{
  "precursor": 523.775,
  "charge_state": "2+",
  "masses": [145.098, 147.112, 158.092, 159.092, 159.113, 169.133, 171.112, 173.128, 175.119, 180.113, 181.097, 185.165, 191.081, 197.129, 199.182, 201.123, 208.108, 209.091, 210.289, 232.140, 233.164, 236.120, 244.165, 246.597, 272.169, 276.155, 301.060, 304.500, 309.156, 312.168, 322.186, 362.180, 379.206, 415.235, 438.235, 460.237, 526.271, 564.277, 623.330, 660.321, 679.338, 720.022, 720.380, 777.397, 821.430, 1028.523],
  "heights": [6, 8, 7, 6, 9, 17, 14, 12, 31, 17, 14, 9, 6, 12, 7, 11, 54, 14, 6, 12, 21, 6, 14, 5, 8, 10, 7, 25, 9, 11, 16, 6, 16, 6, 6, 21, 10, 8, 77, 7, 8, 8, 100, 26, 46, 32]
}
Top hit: QPTPPFFGR - 99%
Mods: none
Elemental formula: C50H71N13O12
Theoretical neutral mass: 1045.5345 Da
Explained intensity: 50%
Backbone bonds with an ion: 7 of 8
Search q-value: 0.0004
From protein: RNA-binding protein 14 (RBM14, Q96PK6)
Residues: 204-212
Taxon: Homo sapiens
Stretches of unproven order: Q1-P2
Explained peaks: {"720.380": "y6", "623.330": "y5", "208.108": "b2-H2O", "821.430": "y7", "175.119": "y1", "379.206": "y3", "209.091": "b2-NH3", "232.140": "y2", "312.168": "y5^2", "526.271": "y4", "309.156": "b3-H2O", "158.092": "y1-NH3", "362.180": "y3-NH3"}

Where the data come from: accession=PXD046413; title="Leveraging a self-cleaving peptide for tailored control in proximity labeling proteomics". Sample from Homo sapiens. Digested with trypsin. For these measurements the instrument was Q Exactive HF. Where isotope peaks gave a fragment's charge, it was converted to its singly charged m/z.